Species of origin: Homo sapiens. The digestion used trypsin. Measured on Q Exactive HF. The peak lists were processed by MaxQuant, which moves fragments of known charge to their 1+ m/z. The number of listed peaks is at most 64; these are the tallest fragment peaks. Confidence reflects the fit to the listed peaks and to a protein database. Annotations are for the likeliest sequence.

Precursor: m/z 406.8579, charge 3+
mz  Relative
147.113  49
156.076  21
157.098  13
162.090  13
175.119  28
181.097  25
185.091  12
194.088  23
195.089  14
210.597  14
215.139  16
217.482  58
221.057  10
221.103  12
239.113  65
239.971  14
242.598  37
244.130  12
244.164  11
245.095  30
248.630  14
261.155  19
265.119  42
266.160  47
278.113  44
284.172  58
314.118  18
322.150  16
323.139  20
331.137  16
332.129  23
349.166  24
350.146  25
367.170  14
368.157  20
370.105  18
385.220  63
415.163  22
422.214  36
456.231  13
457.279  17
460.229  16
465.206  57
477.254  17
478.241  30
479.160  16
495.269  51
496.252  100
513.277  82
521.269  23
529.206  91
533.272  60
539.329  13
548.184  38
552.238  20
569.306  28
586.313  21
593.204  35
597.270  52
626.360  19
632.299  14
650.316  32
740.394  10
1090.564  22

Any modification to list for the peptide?
Reportable modification: yes; oxidation on M1 and oxidation on M4.

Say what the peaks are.
y1 +K 147.113
y2 +H 284.172
y3 +T 385.220
y4 +Q 513.277
y5 +I 626.360
y6 +N 740.394
b2 +M[Oxidation]P 245.095
b3 +S 332.129
b4 +M[Oxidation] 479.160
b5 +N 593.204
y2-H2O 266.160
y4-H2O 495.269
y4-NH3 496.252
y4-NH3++ 248.630
b2-CH4SO 181.097
b3-H2O 314.118
b4-CH4SO 415.163
b5-CH4SO 529.206
int. QTH 367.170

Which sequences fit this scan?
M[Oxidation]PSM[Oxidation]NIQTHK
Posterior probability: 0.99